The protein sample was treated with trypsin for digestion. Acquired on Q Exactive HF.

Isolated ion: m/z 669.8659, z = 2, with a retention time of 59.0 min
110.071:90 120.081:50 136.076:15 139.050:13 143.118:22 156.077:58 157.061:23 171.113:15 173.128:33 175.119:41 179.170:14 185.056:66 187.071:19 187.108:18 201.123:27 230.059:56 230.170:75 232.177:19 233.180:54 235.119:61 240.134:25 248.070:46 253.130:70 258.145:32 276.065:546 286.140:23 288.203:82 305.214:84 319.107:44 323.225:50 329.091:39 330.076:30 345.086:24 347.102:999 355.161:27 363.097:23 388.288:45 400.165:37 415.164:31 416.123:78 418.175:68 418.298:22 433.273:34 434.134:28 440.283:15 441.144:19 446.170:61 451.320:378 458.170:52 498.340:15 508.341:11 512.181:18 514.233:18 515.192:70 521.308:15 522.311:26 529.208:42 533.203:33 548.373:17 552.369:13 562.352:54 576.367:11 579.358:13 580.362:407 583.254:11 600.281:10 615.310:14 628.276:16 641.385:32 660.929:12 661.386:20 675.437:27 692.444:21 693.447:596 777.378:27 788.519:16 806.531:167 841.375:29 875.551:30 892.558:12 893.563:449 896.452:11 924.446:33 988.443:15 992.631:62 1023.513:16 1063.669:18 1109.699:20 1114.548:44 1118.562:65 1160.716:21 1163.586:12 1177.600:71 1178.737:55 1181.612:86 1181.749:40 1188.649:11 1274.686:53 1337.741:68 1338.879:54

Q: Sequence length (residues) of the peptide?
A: The peptide is 9 residues long.

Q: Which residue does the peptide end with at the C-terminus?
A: K, that is, lysine.

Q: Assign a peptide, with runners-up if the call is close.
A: C(+57.02)DAVSILEK(+304.21) (prob. 0.99)

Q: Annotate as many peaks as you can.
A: y1 (451.320) | y2 (580.362) | y3 (693.447) | y4 (806.531) | y5 (893.563) | y6 (992.631) | y7 (1063.669) | b2 (276.065) | b3 (347.102) | b4 (446.170) | b5 (533.203) | y2-H2O (562.352) | y3-H2O (675.437) | y4-H2O (788.519) | y5-H2O (875.551) | b3-H2O (329.091) | b5-H2O (515.192) | b6-H2O (628.276) | a2 (248.070) | a3 (319.107) | a4 (418.175) | internal AV-CO (143.118) | internal AV (171.113) | internal SI-CO (173.128) | internal DA (187.071) | internal VS (187.108) | internal SI (201.123) | internal AVS-H2O (240.134) | internal AVS (258.145) | internal DAV (286.140) | whole tag (305.214)

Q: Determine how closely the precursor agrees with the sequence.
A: The m/z should be 669.8665 in theory, so the error is -1.0 ppm.

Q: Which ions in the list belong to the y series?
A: y1, y2, y3, y4, y5, y6 and y7.